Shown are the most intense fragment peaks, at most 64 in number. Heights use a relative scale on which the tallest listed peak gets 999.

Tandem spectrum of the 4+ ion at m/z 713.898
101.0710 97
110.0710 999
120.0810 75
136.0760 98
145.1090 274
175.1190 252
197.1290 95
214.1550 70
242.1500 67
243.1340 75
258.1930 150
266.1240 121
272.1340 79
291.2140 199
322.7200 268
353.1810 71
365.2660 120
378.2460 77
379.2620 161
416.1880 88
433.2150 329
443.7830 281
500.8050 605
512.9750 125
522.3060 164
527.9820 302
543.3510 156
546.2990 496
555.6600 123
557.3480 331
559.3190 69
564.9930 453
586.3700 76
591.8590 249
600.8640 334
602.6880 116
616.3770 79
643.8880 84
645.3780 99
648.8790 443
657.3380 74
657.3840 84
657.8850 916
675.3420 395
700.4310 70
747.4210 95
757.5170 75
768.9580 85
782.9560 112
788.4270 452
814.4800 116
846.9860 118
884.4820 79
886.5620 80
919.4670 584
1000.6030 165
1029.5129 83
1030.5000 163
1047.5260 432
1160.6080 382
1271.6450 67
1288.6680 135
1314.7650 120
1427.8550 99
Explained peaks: 175.12 [y1 +R], 433.22 [y4 +GSN], 546.30 [y5 +L], 675.34 [y6 +E], 788.43 [y7 +L], 919.47 [y8 +M], 1047.53 [y9 +Q], 1160.61 [y10 +L], 1288.67 [y11 +Q], 258.19 [b1 +(itraq4)-I], 322.72 [b3++ +NK(itraq4)], 757.52 [b4 +I], 379.26 [b4++], 886.56 [b5 +E], 443.78 [b5++], 1000.60 [b6 +N], 500.81 [b6++], 557.35 [b7++ +I], 600.86 [b8++ +S], 1314.77 [b9 +N], 657.89 [b9++], 1427.86 [b10 +L], 782.96 [b11++ +H], 522.31 [b11+++], 846.99 [b12++ +Q], 564.99 [b12+++], 602.69 [b13+++ +L], 645.38 [b14+++ +Q], 272.13 [y2-NH3], 416.19 [y4-NH3], 657.34 [y6-H2O], 1029.51 [y9-H2O], 1030.50 [y9-NH3], 1271.65 [y11-NH3], 591.86 [b8-H2O++], 648.88 [b9-H2O++], 214.16 [internal-QL-CO], 242.15 [internal-QL], 243.13 [internal-IE], 266.12 [internal-HQ], 101.07 [Q immonium], 110.07 [H immonium], 145.11 [tag ion]
Matches: {"(itraq4)-INK(itraq4)IENISNLHQLQMLELGSNR": 0.99}
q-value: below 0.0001; Taxon: Mus musculus; Precursor neutral mass: 2851.563 Da; Order not fixed by the main ion series: N2-K3, G19-N21

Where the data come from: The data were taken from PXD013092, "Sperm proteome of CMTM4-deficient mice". Sample from Mus musculus. The sample: material: sperm; itraq mix: Cmtm4 knockout and wild type. Protease used: trypsin. Instrument of acquisition: Q Exactive.